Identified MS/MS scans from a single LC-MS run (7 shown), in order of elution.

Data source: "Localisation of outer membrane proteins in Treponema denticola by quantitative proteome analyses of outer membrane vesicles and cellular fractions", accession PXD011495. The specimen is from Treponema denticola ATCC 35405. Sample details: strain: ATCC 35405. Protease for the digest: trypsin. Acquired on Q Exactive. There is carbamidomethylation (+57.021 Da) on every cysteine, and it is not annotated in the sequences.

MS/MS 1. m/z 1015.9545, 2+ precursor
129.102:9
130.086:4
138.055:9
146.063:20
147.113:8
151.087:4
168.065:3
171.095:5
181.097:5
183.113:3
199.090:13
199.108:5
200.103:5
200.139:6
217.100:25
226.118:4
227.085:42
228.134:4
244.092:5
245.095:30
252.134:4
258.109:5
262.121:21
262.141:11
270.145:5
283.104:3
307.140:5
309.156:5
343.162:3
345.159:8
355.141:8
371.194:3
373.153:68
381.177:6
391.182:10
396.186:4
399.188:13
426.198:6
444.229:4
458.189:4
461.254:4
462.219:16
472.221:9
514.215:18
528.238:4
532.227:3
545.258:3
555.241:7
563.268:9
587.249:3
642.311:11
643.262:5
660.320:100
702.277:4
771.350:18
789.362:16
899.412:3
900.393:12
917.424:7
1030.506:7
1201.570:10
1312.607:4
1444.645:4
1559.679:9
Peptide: (+42.01)-MAQVDDQGNLQEPTAEDK
Posterior probability: 0.90
Mods: acetylation on the N-terminus
Calculated monoisotopic mass: 2029.8899 Da
Cleavages seen: 15 of 17
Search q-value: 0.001
Taxon: Treponema denticola
Explained peaks:
- 660.320: y(6)
- 373.153: b(3)
- 227.085: b(2)-H2O
- 245.095: b(2)
- 217.100: a(2)
- 146.063: a(1)
- 771.350: y(7)-H2O
- 514.215: internal-PTAED
- 462.219: y(4)
- 789.362: y(7)
- 399.188: internal-EPTA
- 900.393: y(8)-NH3
- 642.311: y(6)-H2O
- 262.141: y(2)
- 1201.570: y(11)
- 391.182: y(3)
- 1559.679: y(14)
- 129.102: y(1)-H2O
- 563.268: y(5)
- 472.221: b(4)
- 345.159: a(3)
- 147.113: y(1)
- 355.141: b(3)-H2O
- 1030.506: y(9)
- 917.424: y(8)
- 200.139: internal-QV-CO
- 200.103: internal-AQ
- 181.097: internal-PT-H2O
- 199.108: internal-PT
- 270.145: internal-PTA
- 244.092: internal-DQ
- 258.109: internal-QE
- 1312.607: y(12)-NH3
- 458.189: internal-QVDD
- 130.086: y(1)-NH3
- 444.229: a(4)
- 252.134: internal-PTA-H2O
- 228.134: internal-QV
- 1444.645: y(13)
- 702.277: b(6)
- 343.162: internal-QVD
- 587.249: b(5)
- 899.412: y(8)-H2O
- 371.194: internal-LQE
- 545.258: y(5)-H2O

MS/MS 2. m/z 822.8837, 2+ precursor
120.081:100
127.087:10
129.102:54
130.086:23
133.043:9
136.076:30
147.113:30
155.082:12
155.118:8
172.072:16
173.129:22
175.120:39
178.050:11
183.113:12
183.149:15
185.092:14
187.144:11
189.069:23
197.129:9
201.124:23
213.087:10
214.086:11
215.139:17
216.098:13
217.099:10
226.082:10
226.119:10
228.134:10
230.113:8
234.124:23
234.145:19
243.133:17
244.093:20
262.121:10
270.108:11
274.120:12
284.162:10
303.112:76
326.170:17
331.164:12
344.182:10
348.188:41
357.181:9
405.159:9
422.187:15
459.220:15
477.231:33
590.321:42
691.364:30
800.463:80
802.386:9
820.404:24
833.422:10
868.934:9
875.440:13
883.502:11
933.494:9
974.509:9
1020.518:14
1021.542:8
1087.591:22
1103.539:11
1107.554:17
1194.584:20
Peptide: MGNFSSSIETLENSK as its M+1 isotope
Posterior probability: 0.99
Mods: none
Calculated monoisotopic mass: 1642.7509 Da
Cleavages seen: 12 of 14
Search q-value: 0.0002
Taxon: Treponema denticola
Explained peaks:
- 120.081: imm(F)
- 303.112: b(3)
- 129.102: y(1)-H2O
- 348.188: y(3)
- 477.231: y(4)
- 147.113: y(1)
- 691.364: y(6)
- 820.404: y(7)
- 189.069: b(2)
- 130.086: y(1)-NH3
- 201.124: internal-SI
- 234.124: internal-NF-CO
- 173.129: internal-SI-CO
- 244.093: internal-EN
- 1194.584: y(11)
- 234.145: y(2)
- 215.139: internal-TL
- 243.133: internal-IE
- 1107.554: y(10)
- 326.170: internal-IET-H2O
- 172.072: internal-GN
- 459.220: y(4)-H2O
- 1020.518: y(9)
- 216.098: internal-EN-CO
- 331.164: y(3)-NH3
- 183.113: internal-SI-H2O
- 187.144: internal-TL-CO
- 344.182: internal-IET
- 262.121: internal-NF
- 226.082: internal-EN-H2O
- 933.494: y(8)
- 197.129: internal-TL-H2O

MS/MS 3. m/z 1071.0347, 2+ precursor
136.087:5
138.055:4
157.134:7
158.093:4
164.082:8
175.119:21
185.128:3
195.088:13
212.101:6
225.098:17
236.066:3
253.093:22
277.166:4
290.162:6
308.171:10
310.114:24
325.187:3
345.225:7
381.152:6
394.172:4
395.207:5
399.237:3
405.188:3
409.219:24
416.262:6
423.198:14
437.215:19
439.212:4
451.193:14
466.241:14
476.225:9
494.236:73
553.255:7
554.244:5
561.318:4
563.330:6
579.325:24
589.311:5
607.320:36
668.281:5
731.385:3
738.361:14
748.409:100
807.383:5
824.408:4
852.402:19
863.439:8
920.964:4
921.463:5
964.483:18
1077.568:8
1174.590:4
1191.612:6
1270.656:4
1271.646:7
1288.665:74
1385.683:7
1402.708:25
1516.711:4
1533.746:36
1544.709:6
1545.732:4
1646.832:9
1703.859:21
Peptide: AIDHGIMNPNITDGQFAGLR as its M+1 isotope
Posterior probability: 0.99
Mods: none
Calculated monoisotopic mass: 2139.0531 Da
Cleavages seen: 16 of 19
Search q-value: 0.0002
Taxon: Treponema denticola
Explained peaks:
- 748.409: y(7)
- 1288.665: y(12)
- 494.236: b(5)
- 607.320: b(6)
- 1533.746: y(14)
- 1402.708: y(13)
- 579.325: a(6)
- 409.219: a(4)
- 310.114: internal-DHG
- 253.093: internal-DH
- 175.119: y(1)
- 1703.859: y(16)
- 437.215: b(4)
- 852.402: b(8)
- 964.483: y(9)
- 225.098: internal-DH-CO
- 466.241: a(5)
- 738.361: b(7)
- 423.198: internal-IDHG
- 195.088: internal-HG
- 308.171: internal-HGI
- 1646.832: y(15)
- 476.225: b(5)-H2O
- 863.439: y(8)
- 1077.568: y(10)
- 345.225: y(3)
- 1271.646: y(12)-NH3
- 1385.683: y(13)-NH3
- 157.134: a(2)
- 416.262: y(4)
- 212.101: internal-NP
- 1191.612: y(11)
- 563.330: y(5)
- 921.463: y(17)++ iso1
- 589.311: b(6)-H2O
- 1174.590: y(11)-NH3
- 439.212: internal-HGIM
- 158.093: y(1)-NH3
- 824.408: a(8)
- 1270.656: y(12)-H2O
- 920.964: y(17)++
- 1516.711: y(14)-NH3
- 731.385: y(7)-NH3
- 185.128: b(2)
- 399.237: y(4)-NH3
- 325.187: internal-PNI

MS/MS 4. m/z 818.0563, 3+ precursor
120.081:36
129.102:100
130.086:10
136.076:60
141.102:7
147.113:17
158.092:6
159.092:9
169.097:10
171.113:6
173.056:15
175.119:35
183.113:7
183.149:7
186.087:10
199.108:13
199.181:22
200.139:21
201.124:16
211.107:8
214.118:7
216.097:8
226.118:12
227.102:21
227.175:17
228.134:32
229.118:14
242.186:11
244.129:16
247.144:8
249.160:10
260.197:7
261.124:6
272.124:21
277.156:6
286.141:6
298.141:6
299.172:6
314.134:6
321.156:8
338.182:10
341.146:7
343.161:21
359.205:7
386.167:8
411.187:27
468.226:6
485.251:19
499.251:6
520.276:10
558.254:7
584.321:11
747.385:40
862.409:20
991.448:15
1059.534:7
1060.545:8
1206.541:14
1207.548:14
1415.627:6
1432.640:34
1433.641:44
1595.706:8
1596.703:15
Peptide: DGVNLDIKYPESQEDYVFYR as its M+2 isotope
Posterior probability: 0.99
Mods: none
Calculated monoisotopic mass: 2449.1438 Da
Cleavages seen: 14 of 19
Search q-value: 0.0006
Taxon: Treponema denticola
Explained peaks:
- 136.076: imm(Y)
- 1433.641: y(11) iso1
- 747.385: y(5)
- 120.081: imm(F)
- 175.119: y(1)
- 1432.640: y(11)
- 272.124: b(3)
- 343.161: internal-NLD
- 862.409: y(6)
- 485.251: y(3)
- 244.129: a(3)
- 991.448: y(7)
- 173.056: b(2)
- 1596.703: y(12) iso1
- 1207.548: y(9) iso1
- 1206.541: y(9)
- 584.321: y(4)
- 338.182: y(2)
- 520.276: internal-DIKY
- 1595.706: y(12)
- 321.156: y(2)-NH3
- 386.167: b(4)
- 468.226: y(3)-NH3
- 158.092: y(1)-NH3
- 499.251: b(5)
- 314.134: internal-PES

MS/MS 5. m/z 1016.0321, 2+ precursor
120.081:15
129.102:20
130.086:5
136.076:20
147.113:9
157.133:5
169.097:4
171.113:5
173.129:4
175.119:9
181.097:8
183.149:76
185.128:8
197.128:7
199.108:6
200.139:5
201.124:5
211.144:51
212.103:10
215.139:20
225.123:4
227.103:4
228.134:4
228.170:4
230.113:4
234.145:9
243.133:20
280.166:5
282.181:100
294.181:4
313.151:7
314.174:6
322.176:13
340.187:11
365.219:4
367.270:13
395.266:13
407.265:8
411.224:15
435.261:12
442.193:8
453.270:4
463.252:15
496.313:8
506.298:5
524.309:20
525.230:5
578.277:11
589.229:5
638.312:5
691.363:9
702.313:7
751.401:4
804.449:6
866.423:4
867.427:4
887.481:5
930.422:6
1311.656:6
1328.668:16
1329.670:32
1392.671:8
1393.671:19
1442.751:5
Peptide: ELPIALPNTEM(+15.99)LLDTQSK as its M+2 isotope
Posterior probability: 0.98
Mods: oxidation on M11
Calculated monoisotopic mass: 2028.0449 Da
Cleavages seen: 11 of 17
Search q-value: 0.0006
Taxon: Treponema denticola
Explained peaks:
- 282.181: internal-PIA
- 1329.670: y(12)-CH4SO iso1
- 129.102: y(1)-H2O
- 243.133: b(2)
- 524.309: b(5)
- 215.139: a(2)
- 1393.671: y(12) iso1
- 1328.668: y(12)-CH4SO
- 463.252: y(4)
- 322.176: b(3)-H2O
- 395.266: internal-LPIA
- 435.261: b(4)-H2O
- 340.187: b(3)
- 578.277: y(5)
- 691.363: y(6)
- 234.145: y(2)
- 147.113: y(1)
- 496.313: a(5)
- 1392.671: y(12)
- 442.193: internal-PNTE
- 313.151: internal-PNT
- 702.313: internal-PNTEM(+15.99)L
- 804.449: y(7)
- 506.298: b(5)-H2O
- 589.229: internal-PNTEM(+15.99)
- 130.086: y(1)-NH3
- 887.481: y(8)-CH4SO
- 225.123: b(2)-H2O
- 453.270: b(4)

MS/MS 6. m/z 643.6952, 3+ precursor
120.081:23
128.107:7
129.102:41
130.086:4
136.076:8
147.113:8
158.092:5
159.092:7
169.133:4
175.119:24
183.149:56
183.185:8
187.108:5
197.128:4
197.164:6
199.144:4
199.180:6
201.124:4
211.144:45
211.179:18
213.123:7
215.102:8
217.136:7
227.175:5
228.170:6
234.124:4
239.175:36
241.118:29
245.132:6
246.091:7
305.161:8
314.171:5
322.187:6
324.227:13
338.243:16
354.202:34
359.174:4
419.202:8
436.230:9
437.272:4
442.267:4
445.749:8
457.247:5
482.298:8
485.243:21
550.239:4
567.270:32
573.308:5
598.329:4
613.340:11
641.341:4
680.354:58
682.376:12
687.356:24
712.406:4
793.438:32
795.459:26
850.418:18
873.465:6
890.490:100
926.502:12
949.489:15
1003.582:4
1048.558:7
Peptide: VDVKPE(+14.02)IMIPLIMNFR
Posterior probability: 0.85
Next best: something unlisted, 0.15
Mods: methylation on E6
Calculated monoisotopic mass: 1928.0627 Da
Cleavages seen: 13 of 15
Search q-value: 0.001
Taxon: Treponema denticola
Explained peaks:
- 890.490: y(7)
- 680.354: y(5)
- 183.149: internal-IP-CO
- 211.144: internal-IP
- 354.202: internal-PE(+14.02)I
- 567.270: y(4)
- 793.438: y(6)
- 241.118: internal-PE(+14.02)
- 795.459: b(7)
- 175.119: y(1)
- 120.081: imm(F)
- 485.243: internal-PE(+14.02)IM
- 324.227: internal-IPL
- 682.376: b(6)
- 926.502: b(8)
- 436.230: y(3)
- 215.102: b(2)
- 445.749: y(7)++
- 305.161: y(2)-NH3
- 482.298: internal-KPE(+14.02)I
- 419.202: y(3)-NH3
- 217.136: internal-IM-CO
- 246.091: internal-MN
- 213.123: b(4)-NH3++
- 199.180: internal-LI-CO
- 322.187: y(2)
- 873.465: y(7)-NH3
- 228.170: internal-VK
- 245.132: internal-IM
- 227.175: internal-LI
- 158.092: y(1)-NH3
- 314.171: b(3)
- 187.108: a(2)
- 359.174: internal-IMN
- 550.239: y(4)-NH3
- 442.267: b(4)
- 598.329: internal-PE(+14.02)IMI
- 1003.582: y(8)

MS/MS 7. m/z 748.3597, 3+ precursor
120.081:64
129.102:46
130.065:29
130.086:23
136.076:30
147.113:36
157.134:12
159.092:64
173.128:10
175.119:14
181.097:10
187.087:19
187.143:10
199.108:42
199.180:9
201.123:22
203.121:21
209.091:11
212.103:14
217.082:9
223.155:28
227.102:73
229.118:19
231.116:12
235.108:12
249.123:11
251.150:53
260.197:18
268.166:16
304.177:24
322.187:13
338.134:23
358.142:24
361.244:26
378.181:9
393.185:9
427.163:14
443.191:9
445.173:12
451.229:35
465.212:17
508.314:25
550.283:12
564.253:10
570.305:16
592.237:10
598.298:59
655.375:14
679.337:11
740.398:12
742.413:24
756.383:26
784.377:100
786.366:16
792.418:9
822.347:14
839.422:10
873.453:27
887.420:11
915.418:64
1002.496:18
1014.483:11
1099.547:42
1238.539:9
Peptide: HLAEFWMVEPEMSFFTIK as its M+1 isotope
Posterior probability: 0.99
Mods: none
Calculated monoisotopic mass: 2241.0639 Da
Cleavages seen: 16 of 17
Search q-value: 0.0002
Taxon: Treponema denticola
Explained peaks:
- 784.377: b(6)
- 227.102: internal-EP
- 120.081: imm(F)
- 915.418: b(7)
- 159.092: imm(W)
- 598.298: b(5)
- 251.150: b(2)
- 129.102: y(1)-H2O
- 199.108: internal-EP-CO
- 1099.547: y(9)
- 147.113: y(1)
- 451.229: b(4)
- 223.155: a(2)
- 873.453: y(7)
- 361.244: y(3)
- 756.383: a(6)
- 508.314: y(4)
- 304.177: b(3)-H2O
- 358.142: internal-PEM
- 742.413: y(6)
- 130.086: y(1)-NH3
- 201.123: internal-VE-CO
- 203.121: internal-MV-CO
- 229.118: internal-VE
- 260.197: y(2)
- 1002.496: y(8)
- 570.305: a(5)
- 655.375: y(5)
- 322.187: b(3)
- 231.116: internal-MV
- 550.283: y(9)++
- 235.108: internal-SF
- 445.173: internal-PEMS
- 887.420: y(14)-H2O++
- 209.091: internal-EP-H2O
- 249.123: internal-FT
- 1014.483: b(8)